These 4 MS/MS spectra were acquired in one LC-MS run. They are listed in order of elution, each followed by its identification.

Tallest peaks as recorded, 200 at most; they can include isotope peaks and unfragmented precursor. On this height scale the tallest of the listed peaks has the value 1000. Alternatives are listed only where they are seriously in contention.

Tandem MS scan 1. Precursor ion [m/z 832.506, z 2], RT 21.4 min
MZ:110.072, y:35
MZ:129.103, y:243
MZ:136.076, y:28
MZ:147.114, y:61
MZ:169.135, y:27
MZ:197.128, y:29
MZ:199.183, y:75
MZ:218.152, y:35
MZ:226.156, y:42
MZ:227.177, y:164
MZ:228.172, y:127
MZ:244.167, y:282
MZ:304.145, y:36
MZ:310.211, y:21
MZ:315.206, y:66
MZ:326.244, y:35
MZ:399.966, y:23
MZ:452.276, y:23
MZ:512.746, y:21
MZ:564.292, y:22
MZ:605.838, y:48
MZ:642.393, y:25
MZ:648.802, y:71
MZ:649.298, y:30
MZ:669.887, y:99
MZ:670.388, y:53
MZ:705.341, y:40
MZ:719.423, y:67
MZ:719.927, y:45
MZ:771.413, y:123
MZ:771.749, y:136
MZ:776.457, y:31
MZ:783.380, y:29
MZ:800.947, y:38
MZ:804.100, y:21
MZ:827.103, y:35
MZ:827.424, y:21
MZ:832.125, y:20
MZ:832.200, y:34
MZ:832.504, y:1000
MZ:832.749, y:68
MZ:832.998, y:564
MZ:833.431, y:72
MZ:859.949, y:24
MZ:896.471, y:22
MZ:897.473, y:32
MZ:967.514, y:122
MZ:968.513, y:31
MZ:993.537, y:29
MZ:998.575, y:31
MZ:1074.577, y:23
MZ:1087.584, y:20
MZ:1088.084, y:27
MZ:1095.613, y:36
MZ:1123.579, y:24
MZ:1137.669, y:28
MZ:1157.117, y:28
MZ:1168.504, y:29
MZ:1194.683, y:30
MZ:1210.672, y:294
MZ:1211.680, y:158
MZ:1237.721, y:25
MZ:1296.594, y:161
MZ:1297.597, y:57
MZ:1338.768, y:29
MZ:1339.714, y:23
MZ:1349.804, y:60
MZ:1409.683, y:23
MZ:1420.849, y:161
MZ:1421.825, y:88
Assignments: 147.11 y1 +K; 244.17 y2 +P; 315.21 y3 +A; 642.39 y6 +DVL; 1210.67 y11; 605.84 y11²⁺; 1338.77 y12 +K; 669.89 y12²⁺; 719.42 y13²⁺ +V; 227.18 b2 +II; 326.24 b3 +V; 1137.67 b10; 1349.80 b12 +VL; 1420.85 b13 +A; 129.10 y1-H2O; 226.16 y2-H2O; 1095.61 y10-H2O; 199.18 a2; 832.50 precursor²⁺; 228.17 internal VK; 670.39 y12²⁺ iso1; 719.93 y13²⁺ iso1; 833.00 precursor²⁺ iso1; 1211.68 y11 iso1
Likeliest peptide: IIVKPDKIDDVLAPK (confidence 0.99)
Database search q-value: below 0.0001 | Observed mass: 1662.997 Da | Order taken from the database: P5-D9, V11-L12

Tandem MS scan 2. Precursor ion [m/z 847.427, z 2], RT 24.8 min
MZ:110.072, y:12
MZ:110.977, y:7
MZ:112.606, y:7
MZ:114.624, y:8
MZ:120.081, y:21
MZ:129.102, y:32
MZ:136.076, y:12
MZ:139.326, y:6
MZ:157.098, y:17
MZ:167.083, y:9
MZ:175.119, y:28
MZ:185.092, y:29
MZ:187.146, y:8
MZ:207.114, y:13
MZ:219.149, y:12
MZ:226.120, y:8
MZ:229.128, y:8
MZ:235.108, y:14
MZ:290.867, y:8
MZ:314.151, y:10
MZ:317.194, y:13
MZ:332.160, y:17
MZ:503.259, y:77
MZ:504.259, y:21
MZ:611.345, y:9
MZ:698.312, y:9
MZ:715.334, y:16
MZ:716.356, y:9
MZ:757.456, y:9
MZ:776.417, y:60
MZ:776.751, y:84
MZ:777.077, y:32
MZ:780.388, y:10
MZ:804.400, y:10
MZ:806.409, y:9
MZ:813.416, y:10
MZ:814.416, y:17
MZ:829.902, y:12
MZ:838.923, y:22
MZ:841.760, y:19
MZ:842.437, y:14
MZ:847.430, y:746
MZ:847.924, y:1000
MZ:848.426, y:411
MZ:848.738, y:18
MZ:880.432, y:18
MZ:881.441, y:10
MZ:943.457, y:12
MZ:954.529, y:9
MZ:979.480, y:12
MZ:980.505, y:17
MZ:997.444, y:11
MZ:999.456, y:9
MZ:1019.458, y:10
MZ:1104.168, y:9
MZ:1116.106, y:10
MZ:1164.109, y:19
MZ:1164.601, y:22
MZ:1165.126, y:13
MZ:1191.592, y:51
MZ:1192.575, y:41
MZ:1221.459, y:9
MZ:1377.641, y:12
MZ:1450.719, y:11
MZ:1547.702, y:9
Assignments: 175.12 y1 +R; 317.19 y3 +AA; 503.26 y5 +GE; 715.33 y7 +PD; 814.42 y8 +V; 943.46 y9 +E; 1450.72 y14; 880.43 b8; 1191.59 b11 +VPD; 1377.64 b13 +GE; 229.13 y2-NH3; 698.31 y7-NH3; 838.92 precursor-NH3²⁺; 120.08 Imm-F; 504.26 y5 iso1; 881.44 b8 iso1
Likeliest peptide: SRGFGFVEVPDGEAAR (confidence 0.90)
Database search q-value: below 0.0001 | Observed mass: 1692.839 Da | Order taken from the database: S1-R2, G3-V7, P10-D11, G12-E13

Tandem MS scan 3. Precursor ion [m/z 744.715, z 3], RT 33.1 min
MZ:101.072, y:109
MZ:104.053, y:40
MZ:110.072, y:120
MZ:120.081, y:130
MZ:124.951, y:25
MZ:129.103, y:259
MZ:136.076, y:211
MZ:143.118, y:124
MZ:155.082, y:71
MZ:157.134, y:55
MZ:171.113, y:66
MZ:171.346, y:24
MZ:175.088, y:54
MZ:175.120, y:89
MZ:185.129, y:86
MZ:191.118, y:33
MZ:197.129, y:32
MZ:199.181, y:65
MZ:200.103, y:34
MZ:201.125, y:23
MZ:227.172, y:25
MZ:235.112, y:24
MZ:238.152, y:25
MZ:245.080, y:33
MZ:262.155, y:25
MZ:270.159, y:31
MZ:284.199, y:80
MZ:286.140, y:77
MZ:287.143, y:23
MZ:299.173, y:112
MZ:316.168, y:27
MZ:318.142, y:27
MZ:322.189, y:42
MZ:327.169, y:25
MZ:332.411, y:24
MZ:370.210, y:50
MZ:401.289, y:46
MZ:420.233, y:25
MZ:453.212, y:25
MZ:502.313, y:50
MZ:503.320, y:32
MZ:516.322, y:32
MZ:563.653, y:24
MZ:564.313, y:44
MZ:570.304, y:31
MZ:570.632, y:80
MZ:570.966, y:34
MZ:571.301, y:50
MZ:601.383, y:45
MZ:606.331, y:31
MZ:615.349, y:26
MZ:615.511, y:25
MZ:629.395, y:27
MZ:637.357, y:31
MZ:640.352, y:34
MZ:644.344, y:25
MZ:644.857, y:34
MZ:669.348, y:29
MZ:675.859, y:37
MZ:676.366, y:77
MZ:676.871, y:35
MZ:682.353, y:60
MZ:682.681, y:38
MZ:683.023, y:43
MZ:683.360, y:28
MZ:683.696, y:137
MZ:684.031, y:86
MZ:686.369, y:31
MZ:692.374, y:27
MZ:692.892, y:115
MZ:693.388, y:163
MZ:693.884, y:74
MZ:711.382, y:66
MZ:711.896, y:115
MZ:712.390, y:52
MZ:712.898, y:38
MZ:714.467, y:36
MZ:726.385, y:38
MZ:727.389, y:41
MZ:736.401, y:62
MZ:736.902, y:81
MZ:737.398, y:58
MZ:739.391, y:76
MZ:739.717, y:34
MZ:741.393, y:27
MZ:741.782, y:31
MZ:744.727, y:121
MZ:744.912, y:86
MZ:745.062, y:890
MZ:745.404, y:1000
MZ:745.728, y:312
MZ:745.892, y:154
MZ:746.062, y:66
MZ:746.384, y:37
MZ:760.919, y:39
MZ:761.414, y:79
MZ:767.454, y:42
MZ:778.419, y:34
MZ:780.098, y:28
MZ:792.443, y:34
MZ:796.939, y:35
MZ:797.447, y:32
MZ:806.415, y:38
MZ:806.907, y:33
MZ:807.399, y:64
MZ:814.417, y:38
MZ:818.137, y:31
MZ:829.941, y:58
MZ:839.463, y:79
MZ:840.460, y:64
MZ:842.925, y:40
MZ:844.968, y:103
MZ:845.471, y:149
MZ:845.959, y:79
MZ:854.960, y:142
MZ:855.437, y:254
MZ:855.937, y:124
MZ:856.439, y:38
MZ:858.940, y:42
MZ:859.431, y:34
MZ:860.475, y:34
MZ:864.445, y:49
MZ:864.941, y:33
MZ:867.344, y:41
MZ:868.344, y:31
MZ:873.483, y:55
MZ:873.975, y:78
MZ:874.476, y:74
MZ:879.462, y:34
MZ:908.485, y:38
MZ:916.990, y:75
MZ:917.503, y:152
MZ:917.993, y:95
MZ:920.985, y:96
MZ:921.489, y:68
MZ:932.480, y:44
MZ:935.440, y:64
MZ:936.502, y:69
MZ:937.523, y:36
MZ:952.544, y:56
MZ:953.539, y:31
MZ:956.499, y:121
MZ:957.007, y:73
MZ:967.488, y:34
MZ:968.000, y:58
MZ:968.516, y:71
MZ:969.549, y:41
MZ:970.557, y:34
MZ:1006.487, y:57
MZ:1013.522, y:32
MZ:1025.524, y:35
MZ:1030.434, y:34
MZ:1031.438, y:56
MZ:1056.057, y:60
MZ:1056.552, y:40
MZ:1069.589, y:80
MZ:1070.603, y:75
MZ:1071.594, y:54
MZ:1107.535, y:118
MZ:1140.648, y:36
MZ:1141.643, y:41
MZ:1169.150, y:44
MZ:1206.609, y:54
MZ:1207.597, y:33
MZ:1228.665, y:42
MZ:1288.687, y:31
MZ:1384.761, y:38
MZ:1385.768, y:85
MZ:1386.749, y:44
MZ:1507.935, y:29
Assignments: 175.12 y1 +R; 401.29 y3 +LI; 516.32 y4 +D; 629.40 y5 +L; 1069.59 y9; 1140.65 y10 +A; 1384.76 y12 +PF; 692.89 y12²⁺; 736.40 y13²⁺ +S; 967.49 y17²⁺; 171.11 b2 +AV; 299.17 b3 +Q; 370.21 b4 +A; 727.39 y13-H2O²⁺; 143.12 a2; 101.07 Imm-Q; 110.07 Imm-H; 120.08 Imm-F; 693.39 y12²⁺ iso1; 693.88 y12²⁺ iso2; 736.90 y13²⁺ iso1; 737.40 y13²⁺ iso2; 1141.64 y10 iso1
Likeliest peptide: AVQAFDESPFATTTHLDLIR (confidence 0.90)
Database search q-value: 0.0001 | Observed mass: 2231.123 Da | Order taken from the database: A1-V2, F5-E7, P9-F10, T12-H15

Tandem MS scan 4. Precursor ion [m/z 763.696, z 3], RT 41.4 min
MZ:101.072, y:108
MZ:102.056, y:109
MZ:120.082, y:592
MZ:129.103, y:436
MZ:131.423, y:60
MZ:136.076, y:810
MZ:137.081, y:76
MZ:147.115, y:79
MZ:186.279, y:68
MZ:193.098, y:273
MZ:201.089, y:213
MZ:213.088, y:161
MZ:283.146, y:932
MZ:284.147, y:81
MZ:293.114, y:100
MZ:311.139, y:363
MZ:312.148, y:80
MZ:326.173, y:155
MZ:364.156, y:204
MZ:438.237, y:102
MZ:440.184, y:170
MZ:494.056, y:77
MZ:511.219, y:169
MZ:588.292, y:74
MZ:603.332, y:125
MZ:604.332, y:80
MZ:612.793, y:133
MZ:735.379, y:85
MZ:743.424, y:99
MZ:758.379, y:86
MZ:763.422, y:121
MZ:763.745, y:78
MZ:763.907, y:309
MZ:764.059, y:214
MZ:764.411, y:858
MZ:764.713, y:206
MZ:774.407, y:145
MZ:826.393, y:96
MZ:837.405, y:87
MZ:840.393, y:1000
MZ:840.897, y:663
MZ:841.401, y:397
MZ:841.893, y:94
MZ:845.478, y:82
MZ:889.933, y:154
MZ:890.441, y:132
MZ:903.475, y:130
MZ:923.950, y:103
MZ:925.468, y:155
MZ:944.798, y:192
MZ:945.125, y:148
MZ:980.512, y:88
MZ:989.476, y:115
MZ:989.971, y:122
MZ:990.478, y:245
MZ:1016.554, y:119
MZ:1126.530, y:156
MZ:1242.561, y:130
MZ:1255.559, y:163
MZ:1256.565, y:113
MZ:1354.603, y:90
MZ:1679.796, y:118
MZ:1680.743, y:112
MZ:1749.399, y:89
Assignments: 147.12 y1 +K; 438.24 y3 +YQ; 826.39 y6 +MQE; 1255.56 y9 +EHY; 1354.60 y10 +V; 1679.80 y13 +PDL; 840.39 y13²⁺; 889.93 y14²⁺ +V; 311.14 b2 +FY; 440.18 b3 +E; 511.22 b4 +A; 129.10 y1-H2O; 283.15 a2; 201.09 internal EA; 213.09 internal PD; 293.11 internal YE; 326.17 internal PDL; 364.16 internal YEA; 101.07 Imm-Q; 102.06 Imm-E; 120.08 Imm-F; 136.08 Imm-Y; 137.08 Imm-Y iso1; 284.15 a2 iso1; 840.90 y13²⁺ iso1; 841.40 y13²⁺ iso2; 890.44 y14²⁺ iso1; 1256.57 y9 iso1
Likeliest peptide: FYEAVPDLVEHYMQEYQK (confidence 0.99)
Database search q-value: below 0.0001 | Observed mass: 2288.066 Da | Order taken from the database: F1-Y2, P6-L8, E10-Y12, M13-E15, Y16-Q17

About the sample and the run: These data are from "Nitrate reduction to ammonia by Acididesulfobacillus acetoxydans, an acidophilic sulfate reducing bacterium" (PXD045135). Origin (species): Acididesulfobacillus acetoxydans. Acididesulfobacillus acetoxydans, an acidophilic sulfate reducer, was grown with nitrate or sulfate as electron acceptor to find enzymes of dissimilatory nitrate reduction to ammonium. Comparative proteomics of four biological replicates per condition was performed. Experimental condition: strain: DSM 29876; material: cells; medium: anoxic basal medium with glycerol and yeast extract; time: mid-exponential phase; treatment: sulfate as electron acceptor (20 mM sulfate). Proteolytic enzyme: trypsin. Tandem mass spectra were obtained on Orbitrap Exploris 480 by means of HCD fragmentation.